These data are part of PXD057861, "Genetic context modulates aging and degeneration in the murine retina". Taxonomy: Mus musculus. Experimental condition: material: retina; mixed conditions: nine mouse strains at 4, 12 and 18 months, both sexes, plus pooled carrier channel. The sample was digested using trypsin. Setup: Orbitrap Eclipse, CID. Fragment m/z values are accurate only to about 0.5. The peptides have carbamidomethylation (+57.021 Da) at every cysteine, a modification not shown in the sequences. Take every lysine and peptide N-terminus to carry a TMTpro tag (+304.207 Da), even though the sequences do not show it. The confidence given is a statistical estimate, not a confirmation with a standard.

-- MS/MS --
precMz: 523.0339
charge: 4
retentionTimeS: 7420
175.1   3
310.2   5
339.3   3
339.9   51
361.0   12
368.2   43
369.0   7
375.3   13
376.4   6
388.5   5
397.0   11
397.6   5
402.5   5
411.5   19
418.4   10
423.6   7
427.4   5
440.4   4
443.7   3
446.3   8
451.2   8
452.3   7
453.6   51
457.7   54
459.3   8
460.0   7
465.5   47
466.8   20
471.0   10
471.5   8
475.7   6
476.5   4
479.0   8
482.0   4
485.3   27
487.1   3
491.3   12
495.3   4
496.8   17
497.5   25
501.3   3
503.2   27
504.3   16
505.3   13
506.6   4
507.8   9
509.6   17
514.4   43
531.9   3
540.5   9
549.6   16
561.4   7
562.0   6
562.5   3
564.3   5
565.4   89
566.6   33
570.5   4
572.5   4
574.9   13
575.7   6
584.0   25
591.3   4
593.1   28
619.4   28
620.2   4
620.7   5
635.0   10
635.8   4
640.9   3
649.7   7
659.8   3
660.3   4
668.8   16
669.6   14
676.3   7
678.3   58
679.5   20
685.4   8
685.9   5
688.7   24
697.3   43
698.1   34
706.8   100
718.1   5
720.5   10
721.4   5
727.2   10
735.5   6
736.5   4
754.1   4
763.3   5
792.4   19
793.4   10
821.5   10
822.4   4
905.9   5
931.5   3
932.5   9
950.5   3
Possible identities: {"LFIGGLSFETTDESLR": "99%"}
Chemical formula: C88[13C]7H150N20[15N]2O30
Theoretical neutral mass: 2088.1064 Da
Precursor error: +0.1 ppm
Matched intensity: 36%
Protein's organism: Mus musculus
Neutral mass: 2088.106 Da
Residues whose order the peaks leave open: D12-E13, S14-L15
Fragment assignments: 175.1 y1; 375.3 y3; 619.4 y5; 720.5 y6; 821.5 y7; 411.5 y7²⁺; 950.5 y8; 475.7 y8²⁺; 549.6 y9²⁺; 593.1 y10²⁺; 706.8 y13²⁺; 418.4 b1; 565.4 b2; 339.9 b3²⁺; 735.5 b4; 792.4 b5; 635.0 b9²⁺; 678.3 b3 or y12²⁺; 566.6 b2 13C; 620.2 y5 13C; 721.4 y6 13C; 822.4 y7 13C